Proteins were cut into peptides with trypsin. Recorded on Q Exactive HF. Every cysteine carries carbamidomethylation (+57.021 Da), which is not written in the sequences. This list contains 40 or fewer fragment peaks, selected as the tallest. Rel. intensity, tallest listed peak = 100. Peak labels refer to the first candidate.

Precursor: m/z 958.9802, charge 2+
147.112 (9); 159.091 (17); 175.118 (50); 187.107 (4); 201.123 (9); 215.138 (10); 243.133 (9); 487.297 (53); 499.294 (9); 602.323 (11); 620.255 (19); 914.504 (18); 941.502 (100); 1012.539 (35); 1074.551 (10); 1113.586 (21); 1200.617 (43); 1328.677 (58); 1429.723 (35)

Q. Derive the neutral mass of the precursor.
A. With 1.00728 as the proton mass, (m/z − 1.00728) × 2 = 1915.946 Da.

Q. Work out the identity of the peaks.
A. y9 at 941.502, y14 at 1328.677, y5 at 487.297, y1 at 175.118, y12 at 1200.617, y15 at 1429.723, y10 at 1012.539, y11 at 1113.586, W immonium at 159.091, y6 at 602.323, EL-28 internal at 215.138, EL internal at 243.133

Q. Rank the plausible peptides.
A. IGMWTGASTAPELDGALAR
ID confidence: 99%

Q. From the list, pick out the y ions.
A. y1, y5, y6, y9, y10, y11, y12, y14 and y15.

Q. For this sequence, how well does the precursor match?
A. With a calculated m/z of 958.9804, the error comes to -0.2 ppm.